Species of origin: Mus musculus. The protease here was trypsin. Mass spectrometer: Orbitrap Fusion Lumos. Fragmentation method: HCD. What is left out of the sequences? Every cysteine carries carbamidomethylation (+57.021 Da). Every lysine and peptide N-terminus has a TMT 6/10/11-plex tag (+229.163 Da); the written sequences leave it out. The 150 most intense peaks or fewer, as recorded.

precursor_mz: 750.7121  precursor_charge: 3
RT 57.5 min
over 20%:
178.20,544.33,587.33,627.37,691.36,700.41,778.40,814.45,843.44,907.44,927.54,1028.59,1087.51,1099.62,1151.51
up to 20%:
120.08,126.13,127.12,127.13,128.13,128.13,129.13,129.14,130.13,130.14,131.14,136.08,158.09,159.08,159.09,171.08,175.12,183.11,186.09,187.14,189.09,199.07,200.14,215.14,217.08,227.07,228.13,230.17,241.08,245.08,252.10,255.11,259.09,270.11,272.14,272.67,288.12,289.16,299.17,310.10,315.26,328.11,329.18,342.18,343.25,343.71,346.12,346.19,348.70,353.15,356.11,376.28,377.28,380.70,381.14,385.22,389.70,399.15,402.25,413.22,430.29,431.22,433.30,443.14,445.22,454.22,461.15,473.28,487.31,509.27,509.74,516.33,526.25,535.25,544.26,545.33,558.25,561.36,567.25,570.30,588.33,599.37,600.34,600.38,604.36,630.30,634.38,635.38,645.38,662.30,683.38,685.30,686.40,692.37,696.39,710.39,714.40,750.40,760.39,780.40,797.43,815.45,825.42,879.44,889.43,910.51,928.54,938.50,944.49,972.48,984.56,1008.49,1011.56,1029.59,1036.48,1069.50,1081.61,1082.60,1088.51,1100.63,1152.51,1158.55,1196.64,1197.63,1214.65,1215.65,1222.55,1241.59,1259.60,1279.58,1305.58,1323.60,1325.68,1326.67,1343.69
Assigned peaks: 175.12 [y1 +R] | 289.16 [y2 +N] | 402.25 [y3 +I] | 473.28 [y4 +A] | 587.33 [y5 +N] | 700.41 [y6 +L] | 814.45 [y7 +N] | 927.54 [y8 +L] | 1028.59 [y9 +T] | 1099.62 [y10 +A] | 1214.65 [y11 +D] | 1343.69 [y12 +E] | 343.25 [b1 +L] | 430.29 [b2 +S] | 487.31 [b3 +G] | 544.33 [b4 +G] | 691.36 [b5 +M[+15.9949]] | 778.40 [b6 +S] | 907.44 [b7 +E] | 1036.48 [b8 +E] | 1151.51 [b9 +D] | 1222.55 [b10 +A] | 1323.60 [b11 +T] | 158.09 [y1-NH3] | 272.14 [y2-NH3] | 385.22 [y3-NH3] | 570.30 [y5-NH3] | 683.38 [y6-NH3] | 797.43 [y7-NH3] | 910.51 [y8-NH3] | 1011.56 [y9-NH3] | 1081.61 [y10-H2O] | 1082.60 [y10-NH3] | 1196.64 [y11-H2O] | 1197.63 [y11-NH3] | 1325.68 [y12-H2O] | 1326.67 [y12-NH3] | 627.37 [b5-CH4SO] | 714.40 [b6-CH4SO] | 760.39 [b6-H2O] | 843.44 [b7-CH4SO] | 889.43 [b7-H2O] | 972.48 [b8-CH4SO] | 1087.51 [b9-CH4SO] | 1158.55 [b10-CH4SO] | 1259.60 [b11-CH4SO] | 1305.58 [b11-H2O] | 315.26 [a1] | 516.33 [a4] | 750.40 [a6] | 879.44 [a7] | 1008.49 [a8] | 186.09 [internal NA] | 187.14 [internal TL-CO] | 189.09 [internal SE-CO] | 199.07 [internal SE-H2O] | 200.14 [internal LN-CO] | 215.14 [internal TL] | 217.08 [internal SE] | 227.07 [internal ED-H2O] | 228.13 [internal LN] | 241.08 [internal EE-H2O] | 245.08 [internal ED] | 259.09 [internal EE] | 270.11 [internal DAT-H2O] | 288.12 [internal DAT] | 299.17 [internal LNA] | 328.11 [internal SEE-H2O] | 329.18 [internal TLN] | 342.18 [internal NLN] | 346.12 [internal SEE] | 413.22 [internal NLNA] | 461.15 [internal SEED] | 230.17 [tag ion] | 126.13 [reporter] | 127.12 [reporter] | 127.13 [reporter] | 128.13 [reporter] | 128.13 [reporter] | 129.13 [reporter] | 129.14 [reporter] | 130.13 [reporter] | 130.14 [reporter] | 131.14 [reporter] | 545.33 [b4 isotope] | 588.33 [y5 isotope] | 692.37 [b5 isotope] | 815.45 [y7 isotope] | 928.54 [y8 isotope] | 1029.59 [y9 isotope] | 1088.51 [b9-CH4SO isotope] | 1100.63 [y10 isotope] | 1152.51 [b9 isotope] | 1215.65 [y11 isotope]
Potential peptides:
  LSGGM[+15.9949]SEEDATLNLNAINR (firm, 99%)
Modified residues: oxidation on M5; Elemental formula: C89[13C]4H157N26[15N]O35S; Calculated mass: 2249.1161 Da; Error: -0.7 ppm; Bonds covered: 18 of 18; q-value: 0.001